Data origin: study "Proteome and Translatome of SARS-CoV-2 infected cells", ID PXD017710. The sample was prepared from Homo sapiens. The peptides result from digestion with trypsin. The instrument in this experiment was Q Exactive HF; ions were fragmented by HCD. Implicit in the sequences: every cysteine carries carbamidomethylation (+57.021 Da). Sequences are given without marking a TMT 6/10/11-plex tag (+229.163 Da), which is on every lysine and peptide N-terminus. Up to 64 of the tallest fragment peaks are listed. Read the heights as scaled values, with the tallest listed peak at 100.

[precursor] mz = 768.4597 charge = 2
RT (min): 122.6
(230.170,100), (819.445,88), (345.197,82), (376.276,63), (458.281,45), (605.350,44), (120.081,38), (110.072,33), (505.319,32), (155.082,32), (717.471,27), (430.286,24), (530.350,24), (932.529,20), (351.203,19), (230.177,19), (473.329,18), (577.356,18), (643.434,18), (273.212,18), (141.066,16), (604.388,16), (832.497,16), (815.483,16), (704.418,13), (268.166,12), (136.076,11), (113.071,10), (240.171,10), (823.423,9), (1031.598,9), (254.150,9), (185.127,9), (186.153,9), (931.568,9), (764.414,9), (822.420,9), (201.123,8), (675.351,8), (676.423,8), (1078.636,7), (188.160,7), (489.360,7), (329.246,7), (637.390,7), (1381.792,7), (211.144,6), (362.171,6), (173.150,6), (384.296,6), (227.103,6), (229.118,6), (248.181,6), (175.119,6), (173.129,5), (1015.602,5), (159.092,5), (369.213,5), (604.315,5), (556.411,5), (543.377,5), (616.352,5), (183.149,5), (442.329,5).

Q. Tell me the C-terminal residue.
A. Lysine, symbol K.

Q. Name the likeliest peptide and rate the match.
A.
1. DLFVDLVEK (prob. 99%)

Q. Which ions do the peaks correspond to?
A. imm(F) (120.08) | int DL-CO (201.12) | int DL (229.12) | tag ion (230.17) | b1 (345.20) | int FVD (362.17) | y1 (376.28) | a2 (430.29) | b2 (458.28) | y2 (505.32) | a3 (577.36) | y3 (604.39) | b3 (605.35) | a4 (676.42) | b4 (704.42) | y4 (717.47) | b5 (819.45) | y5 (832.50) | y6 (931.57) | b6 (932.53) | b7 (1031.60) | y7 (1078.64)

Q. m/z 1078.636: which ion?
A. m/z 1078.636 corresponds to y7, i.e. the last 7 residues (FVDLVEK), charge 1+.

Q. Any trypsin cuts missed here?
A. Zero missed sites.

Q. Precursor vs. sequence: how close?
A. A theoretical m/z of 768.4579 puts the error at +2.3 ppm.